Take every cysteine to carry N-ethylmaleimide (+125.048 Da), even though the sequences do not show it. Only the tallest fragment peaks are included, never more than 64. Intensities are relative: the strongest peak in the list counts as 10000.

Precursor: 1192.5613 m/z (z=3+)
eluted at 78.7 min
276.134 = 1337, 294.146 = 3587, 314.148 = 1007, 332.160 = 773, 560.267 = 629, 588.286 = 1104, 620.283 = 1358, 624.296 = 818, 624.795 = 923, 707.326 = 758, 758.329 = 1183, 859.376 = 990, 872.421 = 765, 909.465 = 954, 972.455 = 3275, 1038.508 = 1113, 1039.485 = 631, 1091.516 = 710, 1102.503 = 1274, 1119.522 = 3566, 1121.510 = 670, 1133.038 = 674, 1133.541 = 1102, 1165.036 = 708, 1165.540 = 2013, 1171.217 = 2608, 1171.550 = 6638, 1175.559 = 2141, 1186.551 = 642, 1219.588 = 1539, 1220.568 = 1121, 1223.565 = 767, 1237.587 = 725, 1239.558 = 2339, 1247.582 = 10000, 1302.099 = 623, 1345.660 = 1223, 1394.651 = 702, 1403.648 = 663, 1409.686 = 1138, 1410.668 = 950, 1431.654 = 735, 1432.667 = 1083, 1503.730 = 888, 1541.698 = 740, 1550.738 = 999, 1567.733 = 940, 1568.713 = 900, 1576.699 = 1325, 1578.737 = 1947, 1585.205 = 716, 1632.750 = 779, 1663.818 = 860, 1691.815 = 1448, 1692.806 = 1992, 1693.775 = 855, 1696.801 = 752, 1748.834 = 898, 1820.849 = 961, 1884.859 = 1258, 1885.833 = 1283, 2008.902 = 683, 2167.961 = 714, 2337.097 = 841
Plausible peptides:
#1 FRCPETLFQPSFIGMESAGIHETTYNSIM(ox)K (confidence 0.99)
Monoisotopic mass: 3574.6571 Da
Precursor neutral mass: 3574.662 Da
Order taken from the database: F1-E5, P10-S11, S17-A18, G19-I20, T24-N26, M29-K30
Identified fragments: 1247.582 is b9, 1171.550 is precursor-64^3+ isotope, 294.146 is y2, 1119.522 is b8, 972.455 is b7, 1171.217 is precursor-64^3+, 1239.558 is y10, 1175.559 is y10-64, 1692.806 is b13 isotope, 1578.737 is b12, 1219.588 is a9, 1691.815 is b13, 620.283 is y10^2+, 276.134 is y2-18, 1576.699 is b27-17^2+, 1102.503 is y9, 1884.859 is y17, 1345.660 is y12-64, 758.329 is b5, 1409.686 is y12, 1220.568 is y22-17^2+, 1038.508 is y9-64, 588.286 is y10-64^2+, 1133.541 is y21-64^2+ isotope, 1432.667 is b11 isotope, 314.148 is int(PSF-18), 1550.738 is a12, 859.376 is b6, 1820.849 is y17-64, 909.465 is y8-64, 1567.733 is y14, 624.795 is b9^2+ isotope, 1748.834 is b14, 1503.730 is y14-64, 1663.818 is a13, 2337.097 is b20, 624.296 is b9^2+, 1632.750 is b28-18^2+, 332.160 is int(PSF), 872.421 is y7, 707.326 is b11-18^2+, 1696.801 is y15, 1541.698 is b26^2+, 1431.654 is b11, 1237.587 is b21^2+, 1585.205 is b27^2+, 1165.036 is y21^2+, 1394.651 is b24-17^2+, 2008.902 is b16, 1133.038 is y21-64^2+, 1186.551 is precursor-18^3+, 1039.485 is b17-18^2+, 560.267 is b8^2+, 1302.099 is b22^2+

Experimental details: The sample material stems from Rattus norvegicus. Recorded for this sample: material: cardiac mitochondria; treatment: ex vivo ischemia-reperfusion; medium: hyperglycemic Krebs-Henseleit buffer. Cleavage enzyme: trypsin. The measurements were made on Q Exactive HF.